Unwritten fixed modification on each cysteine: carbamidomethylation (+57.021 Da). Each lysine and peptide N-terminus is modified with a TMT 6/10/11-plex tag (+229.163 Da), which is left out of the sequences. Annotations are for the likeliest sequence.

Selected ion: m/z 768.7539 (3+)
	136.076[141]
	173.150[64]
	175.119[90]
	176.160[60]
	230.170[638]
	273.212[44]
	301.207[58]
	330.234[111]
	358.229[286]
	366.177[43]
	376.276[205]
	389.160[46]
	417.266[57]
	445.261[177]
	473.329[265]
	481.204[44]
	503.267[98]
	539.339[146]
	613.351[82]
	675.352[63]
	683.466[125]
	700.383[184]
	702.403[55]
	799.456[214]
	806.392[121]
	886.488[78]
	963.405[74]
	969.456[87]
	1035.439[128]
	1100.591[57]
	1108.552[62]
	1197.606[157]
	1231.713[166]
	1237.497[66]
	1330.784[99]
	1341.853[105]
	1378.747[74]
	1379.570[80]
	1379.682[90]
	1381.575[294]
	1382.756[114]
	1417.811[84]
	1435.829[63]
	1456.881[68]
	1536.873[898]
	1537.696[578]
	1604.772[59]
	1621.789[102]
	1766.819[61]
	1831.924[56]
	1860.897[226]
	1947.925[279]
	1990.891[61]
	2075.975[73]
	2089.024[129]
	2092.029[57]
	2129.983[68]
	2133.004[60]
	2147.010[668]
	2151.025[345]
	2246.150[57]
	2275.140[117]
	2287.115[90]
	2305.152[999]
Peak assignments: y1 (376.276), y2 (473.329), y4 (683.466), y8 (1341.853), y9 (1456.881), b7 (963.405), b11 (1621.789), b13 (1831.924), b11-NH3 (1604.772), intact tag (230.170)
Proposed peptide: NSCAADDKATEPLPK, 90%
Molecular formula: C90[13C]12H169N22[15N]3O32S; Calculated mass: 2303.2400 Da; Mass error: -0.0 ppm; Explained intensity: 16%; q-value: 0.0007; Organism: Homo sapiens; Precursor neutral mass: 2303.240 Da

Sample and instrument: This one is from Homo sapiens. Conditions of this sample: material: esophageal biopsy; multiplexed: Barrett's esophagus, paired adjacent normal and non-Barrett's control biopsies. Enzymatic digestion was performed using trypsin. Instrument = Q Exactive HF-X. Charge deconvolution was applied to those fragments whose charge was readable.